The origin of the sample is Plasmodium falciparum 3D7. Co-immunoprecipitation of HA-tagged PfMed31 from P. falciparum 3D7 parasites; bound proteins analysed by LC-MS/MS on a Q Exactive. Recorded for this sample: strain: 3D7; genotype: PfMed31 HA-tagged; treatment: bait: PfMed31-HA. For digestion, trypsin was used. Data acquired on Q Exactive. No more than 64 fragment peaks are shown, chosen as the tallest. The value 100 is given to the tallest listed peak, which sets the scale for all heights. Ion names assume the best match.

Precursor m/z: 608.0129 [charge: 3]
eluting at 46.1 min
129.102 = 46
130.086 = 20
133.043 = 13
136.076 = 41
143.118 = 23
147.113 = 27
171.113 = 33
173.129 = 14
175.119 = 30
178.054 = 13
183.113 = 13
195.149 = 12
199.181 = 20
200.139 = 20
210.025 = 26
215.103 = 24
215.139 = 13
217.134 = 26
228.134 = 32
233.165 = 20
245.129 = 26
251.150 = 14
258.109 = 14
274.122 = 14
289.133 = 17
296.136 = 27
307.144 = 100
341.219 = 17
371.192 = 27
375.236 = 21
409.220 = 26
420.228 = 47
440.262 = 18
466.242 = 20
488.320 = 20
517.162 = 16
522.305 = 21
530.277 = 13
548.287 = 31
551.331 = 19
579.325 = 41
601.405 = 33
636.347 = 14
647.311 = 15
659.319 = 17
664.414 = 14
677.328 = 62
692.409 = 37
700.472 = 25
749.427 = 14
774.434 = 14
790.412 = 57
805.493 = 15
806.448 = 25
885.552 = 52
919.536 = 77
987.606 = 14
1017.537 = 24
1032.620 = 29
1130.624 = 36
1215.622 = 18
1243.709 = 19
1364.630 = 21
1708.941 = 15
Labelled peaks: 129.10: y1-H2O | 130.09: y1-NH3 | 133.04: immonium C(cam) | 143.12: a2 | 147.11: y1 | 171.11: b2 | 200.14: internal IN-CO | 228.13: internal IN | 251.15: internal HL | 258.11: internal EQ | 274.12: internal LC[Carbamidomethyl] | 289.13: y2-H2O | 296.14: internal GTH | 307.14: y2 | 341.22: b4 | 371.19: internal LEQ | 409.22: internal IGTH | 420.23: y3 | 530.28: y4-H2O | 548.29: y4 | 551.33: a6 | 579.33: b6 | 659.32: y5-H2O | 664.41: a7 | 677.33: y5 | 692.41: b7 | 790.41: y6 | 805.49: b8 | 919.54: b9 | 1017.54: y8 | 1032.62: b10 | 1130.62: y9 | 1243.71: y10 | 1708.94: y15
Matches: {"IGIGTHLINILEQLC[Carbamidomethyl]K": "98%"}
Calculated mass: 1821.0182 Da
Precursor mass error: -0.8 ppm
Explained intensity: 62%
Bond coverage: 13 of 15
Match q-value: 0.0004
Source protein: N-alpha-acetyltransferase 40 (PF3D7_1323300, Q8IE83)
Location: 278-293
Neutral mass: 1821.017 Da
Order taken from the database: I3-G4, T5-H6
Looks chimeric with: VDIGQVLLSIR, charge 2, m/z 606.87; its peaks: 175.12: y1 | 215.10: b2 | 375.24: y3 | 488.32: y4 | 601.41: y5 | 700.47: y6 | 885.55: y8